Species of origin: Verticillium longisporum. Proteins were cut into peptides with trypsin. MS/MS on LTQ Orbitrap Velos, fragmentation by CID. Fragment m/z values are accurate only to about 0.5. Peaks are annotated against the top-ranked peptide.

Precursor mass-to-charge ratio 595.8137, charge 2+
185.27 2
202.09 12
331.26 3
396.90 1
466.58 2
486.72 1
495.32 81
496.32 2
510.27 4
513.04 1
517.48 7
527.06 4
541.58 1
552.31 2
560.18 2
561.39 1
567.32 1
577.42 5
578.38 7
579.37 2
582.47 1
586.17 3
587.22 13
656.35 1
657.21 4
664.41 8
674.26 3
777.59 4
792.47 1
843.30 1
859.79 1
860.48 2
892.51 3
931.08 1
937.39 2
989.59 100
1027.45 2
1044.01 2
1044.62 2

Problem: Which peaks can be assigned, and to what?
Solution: 331.26 = y3; 517.48 = y4; 664.41 = y5; 777.59 = y6; 892.51 = y7; 989.59 = y8; 495.32 = y8++; 552.31 = y9++; 202.09 = b2; 527.06 = b5; 674.26 = b6; 1044.62 = b9; 510.27 = b5-NH3; 657.21 = b6-NH3

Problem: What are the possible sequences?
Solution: SNPDLFWALK 99%